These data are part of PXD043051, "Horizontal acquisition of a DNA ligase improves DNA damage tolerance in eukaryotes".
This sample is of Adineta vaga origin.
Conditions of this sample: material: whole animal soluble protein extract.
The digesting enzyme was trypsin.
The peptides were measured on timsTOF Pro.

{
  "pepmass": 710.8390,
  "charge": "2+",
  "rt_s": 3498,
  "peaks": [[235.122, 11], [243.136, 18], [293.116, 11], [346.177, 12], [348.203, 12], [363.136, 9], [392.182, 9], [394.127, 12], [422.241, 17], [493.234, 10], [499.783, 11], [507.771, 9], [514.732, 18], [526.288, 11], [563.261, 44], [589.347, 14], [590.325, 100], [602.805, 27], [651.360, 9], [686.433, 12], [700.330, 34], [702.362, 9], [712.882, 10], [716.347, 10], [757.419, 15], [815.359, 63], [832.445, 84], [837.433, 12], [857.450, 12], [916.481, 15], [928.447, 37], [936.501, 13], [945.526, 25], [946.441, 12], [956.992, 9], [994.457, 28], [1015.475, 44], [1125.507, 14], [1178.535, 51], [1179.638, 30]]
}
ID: LEYSLDYDFQK - 0.65; else IEYSIDYDFQK - 0.35
Measured neutral mass: 1419.663 Da
Peaks accounted for, taking the likeliest candidate: 243.136 -> b2 | 392.182 -> internal LDY | 394.127 -> internal DYD | 422.241 -> y3 | 493.234 -> b4 | 700.330 -> y5 | 815.359 -> y6 | 928.447 -> y7 | 1015.475 -> y8 | 1178.535 -> y9